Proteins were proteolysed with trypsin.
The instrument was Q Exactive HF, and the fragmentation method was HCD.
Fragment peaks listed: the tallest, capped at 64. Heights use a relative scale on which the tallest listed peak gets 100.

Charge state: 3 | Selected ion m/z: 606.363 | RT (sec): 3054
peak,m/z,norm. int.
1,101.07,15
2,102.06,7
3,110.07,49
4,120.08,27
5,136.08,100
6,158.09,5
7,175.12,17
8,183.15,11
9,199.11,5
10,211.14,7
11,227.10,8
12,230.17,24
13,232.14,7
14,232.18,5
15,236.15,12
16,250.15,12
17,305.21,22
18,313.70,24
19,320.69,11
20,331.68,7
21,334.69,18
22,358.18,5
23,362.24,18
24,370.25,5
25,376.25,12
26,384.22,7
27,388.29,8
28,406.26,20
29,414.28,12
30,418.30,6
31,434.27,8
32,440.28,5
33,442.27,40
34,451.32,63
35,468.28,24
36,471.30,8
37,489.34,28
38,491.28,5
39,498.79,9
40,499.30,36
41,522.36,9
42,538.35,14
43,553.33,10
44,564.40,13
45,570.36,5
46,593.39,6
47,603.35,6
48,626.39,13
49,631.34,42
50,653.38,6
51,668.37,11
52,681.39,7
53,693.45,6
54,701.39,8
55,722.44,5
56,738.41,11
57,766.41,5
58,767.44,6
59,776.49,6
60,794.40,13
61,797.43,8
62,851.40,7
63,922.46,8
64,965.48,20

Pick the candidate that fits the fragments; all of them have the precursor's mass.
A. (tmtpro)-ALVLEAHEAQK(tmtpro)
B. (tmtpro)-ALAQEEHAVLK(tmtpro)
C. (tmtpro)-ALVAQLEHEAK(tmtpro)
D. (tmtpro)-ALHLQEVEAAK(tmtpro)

(tmtpro)-ALHLQEVEAAK(tmtpro), choice D.

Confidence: high, 99%
Fragment ions: 101.07 -> imm. Q, 102.06 -> imm. E, 110.07 -> imm. H, 305.21 -> intact tag, 313.70 -> b_3++, 370.25 -> b_4++, 376.25 -> b_1, 434.27 -> b_5++, 451.32 -> y_1, 489.34 -> b_2, 498.79 -> b_6++, 522.36 -> y_2, 593.39 -> y_3, 626.39 -> b_3, 722.44 -> y_4